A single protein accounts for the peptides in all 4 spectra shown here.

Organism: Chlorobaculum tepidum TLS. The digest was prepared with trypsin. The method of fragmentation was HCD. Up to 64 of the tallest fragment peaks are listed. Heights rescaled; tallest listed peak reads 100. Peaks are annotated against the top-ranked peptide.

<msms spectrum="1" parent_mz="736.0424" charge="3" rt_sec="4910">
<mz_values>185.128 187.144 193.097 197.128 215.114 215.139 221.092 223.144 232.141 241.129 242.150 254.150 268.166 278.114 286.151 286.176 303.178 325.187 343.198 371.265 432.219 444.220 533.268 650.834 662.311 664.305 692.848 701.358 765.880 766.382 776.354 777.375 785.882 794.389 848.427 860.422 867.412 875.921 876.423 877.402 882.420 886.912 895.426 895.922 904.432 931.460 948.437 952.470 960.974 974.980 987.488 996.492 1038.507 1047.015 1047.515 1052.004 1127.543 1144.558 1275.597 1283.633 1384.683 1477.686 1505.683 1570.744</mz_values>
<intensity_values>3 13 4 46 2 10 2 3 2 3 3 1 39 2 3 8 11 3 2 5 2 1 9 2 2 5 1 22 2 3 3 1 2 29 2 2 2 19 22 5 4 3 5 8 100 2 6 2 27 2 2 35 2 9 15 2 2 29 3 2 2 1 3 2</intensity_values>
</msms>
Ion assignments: y17++ at 904.432; b2-H2O+ at 197.128; b3-H2O+ at 268.166; y19++ at 996.492; y11+ at 1144.558; y15++ at 794.389; y18++ at 960.974; y16++ isotope at 876.423; y13++ at 701.358; y16++ at 875.921; y10+ at 1047.515; a2+ at 187.144; y3+ at 303.178; b2+ at 215.139; y20++ at 1047.015; y5+ at 533.268; b3+ at 286.176; y17-NH3++ at 895.922; y9+ at 948.437; y8+ at 877.402; y17-H2O++ at 895.426; int GY-CO at 193.097; y7+ at 776.354; int AIG at 242.150; int AI at 185.128; y14++ isotope at 766.382; y3-NH3+ at 286.151; int TAIG at 343.198; y14++ at 765.880; b18++ at 952.470; y4+ at 432.219; y19-H2O++ at 987.488; y20-NH3++ at 1038.507; y13-NH3+ at 1384.683; y6+ at 662.311; y11-NH3+ at 1127.543; y12-NH3+ at 1283.633; y16-NH3++ at 867.412; int GY at 221.092; y15-NH3+ at 1570.744; y2-NH3+ at 215.114; y2+ at 232.141; y15-NH3++ at 785.882; y12++ at 650.834; int GYG at 278.114; y13-NH3++ at 692.848; int GETR at 444.220
Best hit: LTAIGYGETRPVATNETEAGR - very high, 99%

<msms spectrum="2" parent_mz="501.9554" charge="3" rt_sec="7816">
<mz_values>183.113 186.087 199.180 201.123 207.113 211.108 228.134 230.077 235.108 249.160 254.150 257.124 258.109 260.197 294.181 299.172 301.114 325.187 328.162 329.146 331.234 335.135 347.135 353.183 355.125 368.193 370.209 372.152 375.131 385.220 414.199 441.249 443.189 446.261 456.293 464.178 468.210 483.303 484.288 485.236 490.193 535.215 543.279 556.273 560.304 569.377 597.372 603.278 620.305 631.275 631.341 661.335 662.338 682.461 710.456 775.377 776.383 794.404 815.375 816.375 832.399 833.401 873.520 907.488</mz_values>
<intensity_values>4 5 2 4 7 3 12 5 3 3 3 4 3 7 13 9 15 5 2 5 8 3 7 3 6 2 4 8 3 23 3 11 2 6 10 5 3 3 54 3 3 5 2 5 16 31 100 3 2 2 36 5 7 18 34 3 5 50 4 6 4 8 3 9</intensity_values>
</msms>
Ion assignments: b5+ at 597.372; b4+ at 484.288; y7+ at 794.404; y6+ at 631.341; b6+ at 710.456; a5+ at 569.377; b3+ at 385.220; a6+ at 682.461; y5+ at 560.304; int AND at 301.114; a4+ at 456.293; y8+ at 907.488; y3+ at 331.234; int ANDA at 372.152; int YA-CO at 207.113; y2+ at 260.197; y4+ at 446.261; int YAND at 464.178; int ND at 230.077; int AN at 186.087; b7+ at 873.520; int YA at 235.108; int NDAL at 414.199; y5-NH3+ at 543.279; b3-NH3+ at 368.193
Best hit: RVEVLIYANDALK - very high, 99%
Probable co-eluting peptide: LNAAADLGNGYFFK, 3+, precursor 500.92. Ions: b2+ at 228.134; y2+ at 294.181; b3+ at 299.172; b4+ at 370.209; b5+ at 441.249; b6+ at 556.273; y5+ at 661.335; y6+ at 775.377; y7+ at 832.399

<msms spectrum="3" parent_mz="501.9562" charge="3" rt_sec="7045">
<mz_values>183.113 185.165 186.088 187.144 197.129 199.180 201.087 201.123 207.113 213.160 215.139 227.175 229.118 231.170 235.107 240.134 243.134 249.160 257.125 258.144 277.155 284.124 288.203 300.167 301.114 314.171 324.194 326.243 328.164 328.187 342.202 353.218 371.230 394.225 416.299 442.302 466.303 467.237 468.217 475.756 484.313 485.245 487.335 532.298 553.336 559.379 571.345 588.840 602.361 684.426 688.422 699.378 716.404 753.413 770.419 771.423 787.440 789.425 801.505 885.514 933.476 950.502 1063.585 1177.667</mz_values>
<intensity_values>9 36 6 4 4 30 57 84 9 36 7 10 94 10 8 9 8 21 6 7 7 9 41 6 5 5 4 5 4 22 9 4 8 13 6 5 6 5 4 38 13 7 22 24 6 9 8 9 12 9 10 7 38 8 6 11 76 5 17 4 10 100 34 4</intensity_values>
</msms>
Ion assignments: y8+ at 950.502; b2+ at 229.118; a2+ at 201.123; y7+ at 787.440; y8++ at 475.756; y6+ at 716.404; int VL at 213.160; int VL-CO at 185.165; y9+ at 1063.585; int LI-CO at 199.180; y9++ at 532.298; y4+ at 487.335; b3+ at 328.187; int IY-CO at 249.160; y7++ at 394.225; y5+ at 602.361; int LI at 227.175; y8-NH3+ at 933.476; int YA-CO at 207.113; int EVL at 342.202; y10++ at 588.840; int YA at 235.107; int IY at 277.155; y6-NH3+ at 699.378; y7-NH3+ at 770.419; int AN at 186.088; y3+ at 416.299; int AND at 301.114; int VLI at 326.243; int EVL-H2O at 324.194
Best hit: VEVLIYANDALKR - very high, 98%
Probable co-eluting peptide: AELEKLSLV, 2+, precursor 501.30. Ions: b2+ at 201.087; y2+ at 231.170; b3+ at 314.171; y5+ at 559.379; y6+ at 688.422; b7+ at 771.423; y7+ at 801.505

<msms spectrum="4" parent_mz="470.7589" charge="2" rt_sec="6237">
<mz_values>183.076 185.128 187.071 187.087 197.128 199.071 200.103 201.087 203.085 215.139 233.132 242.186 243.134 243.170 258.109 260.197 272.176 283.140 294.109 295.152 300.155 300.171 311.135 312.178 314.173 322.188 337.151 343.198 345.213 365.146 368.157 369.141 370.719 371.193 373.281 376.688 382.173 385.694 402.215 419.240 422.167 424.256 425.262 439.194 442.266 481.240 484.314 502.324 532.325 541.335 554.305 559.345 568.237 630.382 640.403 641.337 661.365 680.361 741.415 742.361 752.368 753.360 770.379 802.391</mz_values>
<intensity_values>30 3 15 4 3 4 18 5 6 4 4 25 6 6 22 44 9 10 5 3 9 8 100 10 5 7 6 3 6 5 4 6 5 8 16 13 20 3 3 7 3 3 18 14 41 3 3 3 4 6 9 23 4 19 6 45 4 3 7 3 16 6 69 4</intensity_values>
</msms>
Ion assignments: b3+ at 311.135; y2+ at 260.197; b2+ at 183.076; y2-H2O+ at 242.186; y5+ at 559.345; int AGE at 258.109; b4+ at 382.173; y6+ at 630.382; int AQ at 200.103; y3+ at 373.281; int GE at 187.071; b5+ at 439.194; a3+ at 283.140; int GEL at 300.155; int AGEL at 371.193; y7-NH3+ at 741.415; y2-NH3+ at 243.170; y5-H2O+ at 541.335; int EL at 243.134; y7-H2O++ at 370.719; b4-NH3+ at 365.146; b3-NH3+ at 294.109; b6+ at 568.237; int EL-CO at 215.139; b5-NH3+ at 422.167; y4-H2O+ at 484.314; y4+ at 502.324
Best hit: [Gln->pyro-Glu]-QAQAGELKL - very high, 99%

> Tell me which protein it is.
OmpA family protein (CT1353, Q8KCR0).

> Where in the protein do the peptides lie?
LTAIGYGETRPVATNETEAGR (184-204), RVEVLIYANDALK (209-221), VEVLIYANDALKR (210-222), QAQAGELKL (223-231).

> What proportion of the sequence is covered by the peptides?
44/231 residues (19%).